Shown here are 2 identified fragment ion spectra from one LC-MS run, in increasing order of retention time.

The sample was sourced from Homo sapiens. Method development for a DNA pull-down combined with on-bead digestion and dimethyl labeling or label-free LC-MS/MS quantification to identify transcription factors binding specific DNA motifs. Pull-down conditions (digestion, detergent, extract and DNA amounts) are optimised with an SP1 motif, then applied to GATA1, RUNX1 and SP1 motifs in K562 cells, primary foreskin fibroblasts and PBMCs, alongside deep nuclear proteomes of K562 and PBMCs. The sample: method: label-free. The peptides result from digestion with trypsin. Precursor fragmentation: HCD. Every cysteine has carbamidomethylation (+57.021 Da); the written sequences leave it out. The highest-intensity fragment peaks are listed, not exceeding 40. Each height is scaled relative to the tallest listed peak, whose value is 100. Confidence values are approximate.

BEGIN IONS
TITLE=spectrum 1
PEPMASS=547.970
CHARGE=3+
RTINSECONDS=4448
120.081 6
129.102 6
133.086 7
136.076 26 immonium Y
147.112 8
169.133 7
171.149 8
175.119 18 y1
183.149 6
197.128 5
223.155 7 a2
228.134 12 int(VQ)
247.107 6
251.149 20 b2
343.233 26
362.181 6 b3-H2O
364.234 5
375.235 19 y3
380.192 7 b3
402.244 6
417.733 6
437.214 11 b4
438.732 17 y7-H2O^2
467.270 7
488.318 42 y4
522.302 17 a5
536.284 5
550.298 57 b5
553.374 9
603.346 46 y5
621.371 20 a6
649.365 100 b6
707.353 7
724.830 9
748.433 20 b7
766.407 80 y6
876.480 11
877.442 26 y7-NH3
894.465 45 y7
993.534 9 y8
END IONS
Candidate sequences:
- HLEGLVVQYDLTVR [99%]

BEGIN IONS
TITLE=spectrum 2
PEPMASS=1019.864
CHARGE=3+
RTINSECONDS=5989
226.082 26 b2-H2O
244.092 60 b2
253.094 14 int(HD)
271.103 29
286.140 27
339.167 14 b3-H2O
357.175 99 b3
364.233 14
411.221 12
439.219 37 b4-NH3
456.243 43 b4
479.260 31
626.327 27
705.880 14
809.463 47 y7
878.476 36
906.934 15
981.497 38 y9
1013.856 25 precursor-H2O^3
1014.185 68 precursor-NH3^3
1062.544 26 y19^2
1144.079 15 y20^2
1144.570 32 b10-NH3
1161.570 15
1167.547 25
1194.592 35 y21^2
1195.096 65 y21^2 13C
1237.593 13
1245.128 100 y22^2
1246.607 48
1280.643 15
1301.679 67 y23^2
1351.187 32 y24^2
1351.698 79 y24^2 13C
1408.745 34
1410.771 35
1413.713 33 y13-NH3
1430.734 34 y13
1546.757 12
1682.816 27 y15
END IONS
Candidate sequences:
- QDIVLTTYNILTHDYGTKGDSPLHSIR [90%]